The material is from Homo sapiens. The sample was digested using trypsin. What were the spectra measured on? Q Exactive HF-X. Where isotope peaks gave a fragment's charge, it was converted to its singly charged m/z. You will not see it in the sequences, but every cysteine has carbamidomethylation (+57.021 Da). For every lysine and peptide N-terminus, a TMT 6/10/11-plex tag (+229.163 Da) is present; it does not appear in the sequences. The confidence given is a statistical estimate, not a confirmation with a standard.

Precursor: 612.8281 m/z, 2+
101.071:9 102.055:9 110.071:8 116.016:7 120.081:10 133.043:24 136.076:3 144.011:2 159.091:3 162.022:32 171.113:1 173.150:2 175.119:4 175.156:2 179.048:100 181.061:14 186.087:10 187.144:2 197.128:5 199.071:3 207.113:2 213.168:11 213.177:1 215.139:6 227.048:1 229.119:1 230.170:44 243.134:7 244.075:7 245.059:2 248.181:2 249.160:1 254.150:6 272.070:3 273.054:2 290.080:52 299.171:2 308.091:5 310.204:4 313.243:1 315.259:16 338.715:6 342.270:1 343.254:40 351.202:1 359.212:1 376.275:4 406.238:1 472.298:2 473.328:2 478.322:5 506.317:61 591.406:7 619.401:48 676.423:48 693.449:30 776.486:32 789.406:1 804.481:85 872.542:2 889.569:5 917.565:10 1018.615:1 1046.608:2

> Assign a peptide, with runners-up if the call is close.
#1 IYLGQLEC | confident, 99%

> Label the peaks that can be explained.
| m/z | ion |
|---|---|
| 179.048 | y_1 |
| 308.091 | y_2 |
| 343.254 | b_1 |
| 506.317 | b_2 |
| 619.401 | b_3 |
| 676.423 | b_4 |
| 804.481 | b_5 |
| 917.565 | b_6 |
| 1046.608 | b_7 |
| 290.080 | y_2-H2O |
| 315.259 | a_1 |
| 478.322 | a_2 |
| 591.406 | a_3 |
| 776.486 | a_5 |
| 889.569 | a_6 |
| 1018.615 | a_7 |
| 171.113 | int LG |
| 186.087 | int GQ |
| 215.139 | int LE-CO |
| 243.134 | int LE |
| 299.171 | int LGQ |
| 101.071 | Q immonium |
| 102.055 | E immonium |
| 133.043 | C(cam) immonium |
| 136.076 | Y immonium |
| 230.170 | tag ion |

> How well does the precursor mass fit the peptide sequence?
-0.5 ppm, based on a calculated m/z of 612.8284.

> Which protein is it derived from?
GDP-mannose 4,6 dehydratase (GMDS, O60547), residues 230 to 237.

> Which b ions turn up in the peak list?
b1, b2, b3, b4, b5, b6 and b7.

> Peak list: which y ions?
y1 and y2.